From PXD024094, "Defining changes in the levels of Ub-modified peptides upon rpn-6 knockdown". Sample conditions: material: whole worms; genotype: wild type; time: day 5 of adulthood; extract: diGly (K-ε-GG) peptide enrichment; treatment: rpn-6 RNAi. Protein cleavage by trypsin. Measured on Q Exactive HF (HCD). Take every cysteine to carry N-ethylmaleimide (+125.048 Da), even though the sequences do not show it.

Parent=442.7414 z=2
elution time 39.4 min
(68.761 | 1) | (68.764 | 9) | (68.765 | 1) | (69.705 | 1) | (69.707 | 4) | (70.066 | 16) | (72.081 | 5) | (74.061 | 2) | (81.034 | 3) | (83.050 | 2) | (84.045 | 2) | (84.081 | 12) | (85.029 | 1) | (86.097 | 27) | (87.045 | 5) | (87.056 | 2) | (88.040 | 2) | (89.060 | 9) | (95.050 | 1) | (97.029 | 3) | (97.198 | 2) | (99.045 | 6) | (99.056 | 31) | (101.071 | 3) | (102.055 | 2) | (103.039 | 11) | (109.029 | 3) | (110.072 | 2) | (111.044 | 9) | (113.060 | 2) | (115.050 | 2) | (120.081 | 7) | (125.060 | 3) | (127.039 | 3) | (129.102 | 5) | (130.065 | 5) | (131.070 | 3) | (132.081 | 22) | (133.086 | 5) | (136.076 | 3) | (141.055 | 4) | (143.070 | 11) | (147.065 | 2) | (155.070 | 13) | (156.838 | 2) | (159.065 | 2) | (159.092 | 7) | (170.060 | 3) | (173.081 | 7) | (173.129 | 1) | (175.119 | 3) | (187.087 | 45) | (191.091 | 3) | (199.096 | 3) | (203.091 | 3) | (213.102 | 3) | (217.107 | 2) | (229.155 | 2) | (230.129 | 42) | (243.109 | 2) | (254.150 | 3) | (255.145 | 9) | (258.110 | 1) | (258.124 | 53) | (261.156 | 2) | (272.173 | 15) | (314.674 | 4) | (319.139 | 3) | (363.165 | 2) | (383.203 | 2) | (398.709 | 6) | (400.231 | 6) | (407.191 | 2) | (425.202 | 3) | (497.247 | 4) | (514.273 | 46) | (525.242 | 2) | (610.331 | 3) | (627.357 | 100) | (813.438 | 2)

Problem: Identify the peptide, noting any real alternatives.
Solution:
1. AWINQPR | 99%

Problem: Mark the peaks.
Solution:
70.066	imm. P
84.045	imm. Q-NH3
86.097	imm. L/I
87.056	imm. N
101.071	imm. Q
159.092	imm. W
175.119	y1
230.129	a2
243.109	internal NQ
255.145	y2-NH3
258.124	b2
272.173	y2
383.203	y3-NH3
398.709	y6-NH3++
400.231	y3
497.247	y4-NH3
514.273	y4
610.331	y5-NH3
627.357	y5
813.438	y6

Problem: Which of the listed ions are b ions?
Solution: b2.